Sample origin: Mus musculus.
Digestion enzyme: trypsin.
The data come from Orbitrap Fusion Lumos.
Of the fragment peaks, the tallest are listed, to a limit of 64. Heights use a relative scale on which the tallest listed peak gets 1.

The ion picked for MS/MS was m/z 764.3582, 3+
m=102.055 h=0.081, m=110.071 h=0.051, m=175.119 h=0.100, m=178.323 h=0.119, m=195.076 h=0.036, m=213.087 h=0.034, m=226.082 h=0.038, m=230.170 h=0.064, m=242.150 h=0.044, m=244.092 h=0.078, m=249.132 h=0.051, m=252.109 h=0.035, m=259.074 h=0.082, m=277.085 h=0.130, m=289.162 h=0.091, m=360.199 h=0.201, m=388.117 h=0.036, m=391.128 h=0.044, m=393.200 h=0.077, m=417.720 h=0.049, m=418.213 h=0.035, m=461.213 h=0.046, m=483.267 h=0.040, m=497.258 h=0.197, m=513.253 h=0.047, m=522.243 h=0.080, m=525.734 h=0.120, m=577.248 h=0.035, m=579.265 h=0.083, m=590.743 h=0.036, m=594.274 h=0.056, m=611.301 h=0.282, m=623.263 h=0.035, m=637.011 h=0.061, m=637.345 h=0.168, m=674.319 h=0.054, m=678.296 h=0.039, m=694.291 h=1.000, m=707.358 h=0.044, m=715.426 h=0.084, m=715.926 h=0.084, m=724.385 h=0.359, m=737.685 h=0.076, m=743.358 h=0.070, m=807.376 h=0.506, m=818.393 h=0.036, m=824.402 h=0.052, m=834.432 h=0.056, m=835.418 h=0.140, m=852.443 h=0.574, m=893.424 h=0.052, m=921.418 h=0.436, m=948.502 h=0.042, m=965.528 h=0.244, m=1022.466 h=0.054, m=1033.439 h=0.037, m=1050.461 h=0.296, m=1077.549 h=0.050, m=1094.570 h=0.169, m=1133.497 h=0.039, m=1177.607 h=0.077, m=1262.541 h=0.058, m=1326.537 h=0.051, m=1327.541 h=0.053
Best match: (tmt)-M(diox)EGDLNEM(ox)EIQLNHANR - 0.90
Molecular formula: C89[13C]4H152N27[15N]O35S2; Error: +0.3 ppm; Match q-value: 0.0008
Fragment matches:
m=102.055 h=0.081 (imm. E), m=110.071 h=0.051 (imm. H), m=175.119 h=0.100 (y1), m=178.323 h=0.119 (unknown), m=195.076 h=0.036 (unknown), m=213.087 h=0.034 (unknown), m=226.082 h=0.038 (internal NE-H2O), m=230.170 h=0.064 (cleaved tag), m=242.150 h=0.044 (internal IQ), m=244.092 h=0.078 (internal NE), m=249.132 h=0.051 (y4 2+), m=252.109 h=0.035 (internal NH), m=259.074 h=0.082 (internal EM(ox)-H2O), m=277.085 h=0.130 (internal EM(ox)), m=289.162 h=0.091 (y2), m=360.199 h=0.201 (y3), m=388.117 h=0.036 (unknown), m=391.128 h=0.044 (internal NEM(ox)), m=393.200 h=0.077 (b1), m=417.720 h=0.049 (unknown), m=418.213 h=0.035 (y7-NH3 2+), m=461.213 h=0.046 (unknown), m=483.267 h=0.040 (y8 2+), m=497.258 h=0.197 (y4), m=513.253 h=0.047 (unknown), m=522.243 h=0.080 (b2), m=525.734 h=0.120 (unknown), m=577.248 h=0.035 (unknown), m=579.265 h=0.083 (b3), m=590.743 h=0.036 (unknown), m=594.274 h=0.056 (y5-NH3), m=611.301 h=0.282 (y5), m=623.263 h=0.035 (unknown), m=637.011 h=0.061 (unknown), m=637.345 h=0.168 (unknown), m=674.319 h=0.054 (unknown), m=678.296 h=0.039 (unknown), m=694.291 h=1.000 (b4), m=707.358 h=0.044 (y6-NH3), m=715.426 h=0.084 (unknown), m=715.926 h=0.084 (unknown), m=724.385 h=0.359 (y6), m=737.685 h=0.076 (unknown), m=743.358 h=0.070 (unknown), m=807.376 h=0.506 (b5), m=818.393 h=0.036 (unknown), m=824.402 h=0.052 (unknown), m=834.432 h=0.056 (unknown), m=835.418 h=0.140 (y7-NH3), m=852.443 h=0.574 (y7), m=893.424 h=0.052 (a6), m=921.418 h=0.436 (b6), m=948.502 h=0.042 (y8-NH3), m=965.528 h=0.244 (y8), m=1022.466 h=0.054 (a7), m=1033.439 h=0.037 (b7-NH3), m=1050.461 h=0.296 (b7), m=1077.549 h=0.050 (y9-NH3), m=1094.570 h=0.169 (y9), m=1133.497 h=0.039 (b8-CH4SO), m=1177.607 h=0.077 (y10-CH4SO), m=1262.541 h=0.058 (b9-CH4SO), m=1326.537 h=0.051 (b9), m=1327.541 h=0.053 (b9 isotope)